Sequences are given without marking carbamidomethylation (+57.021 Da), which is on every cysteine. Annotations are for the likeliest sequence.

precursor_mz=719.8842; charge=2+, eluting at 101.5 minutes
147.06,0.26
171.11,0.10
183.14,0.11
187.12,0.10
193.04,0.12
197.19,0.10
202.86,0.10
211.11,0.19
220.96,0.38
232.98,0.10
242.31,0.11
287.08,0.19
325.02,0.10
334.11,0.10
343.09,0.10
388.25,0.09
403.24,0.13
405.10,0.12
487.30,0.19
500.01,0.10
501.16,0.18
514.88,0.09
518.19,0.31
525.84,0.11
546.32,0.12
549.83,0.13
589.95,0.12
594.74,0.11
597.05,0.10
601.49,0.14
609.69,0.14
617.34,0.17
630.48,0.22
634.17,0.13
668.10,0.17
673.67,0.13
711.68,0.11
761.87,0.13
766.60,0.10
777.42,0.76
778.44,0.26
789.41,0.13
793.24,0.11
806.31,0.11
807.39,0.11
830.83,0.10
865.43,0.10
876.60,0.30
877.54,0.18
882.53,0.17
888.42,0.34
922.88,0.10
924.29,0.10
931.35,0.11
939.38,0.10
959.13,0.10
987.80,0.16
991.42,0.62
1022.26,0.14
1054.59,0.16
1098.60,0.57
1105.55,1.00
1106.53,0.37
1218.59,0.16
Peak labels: 147.06 [y1] | 501.16 [y4] | 630.48 [y5] | 777.42 [y6] | 876.60 [y7] | 991.42 [y8] | 1105.55 [y9] | 1218.59 [y10] | 220.96 [b2] | 334.11 [b3] | 546.32 [b5-NH3] | 193.04 [a2] | 778.44 [y6 13C] | 877.54 [y7 13C] | 1106.53 [y9 13C]
Leading candidate: YGINDVFEQILK - 0.99
Mods: none | Monoisotopic mass: 1437.7504 Da | Mass error: +2.4 ppm | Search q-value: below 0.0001 | Source protein: SIS domain protein (HMPREF0389_00757, D6GPY3) | Protein positions: 173-184 | Protein's organism: Filifactor alocis | Observed mass: 1437.754 Da

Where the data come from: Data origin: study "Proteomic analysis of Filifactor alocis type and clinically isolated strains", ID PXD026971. The sample comes from Filifactor alocis. Enzyme: trypsin. Instrument: Orbitrap Fusion (fragmentation by HCD). Low-resolution MS/MS; allow 0.5 m/z on fragment masses.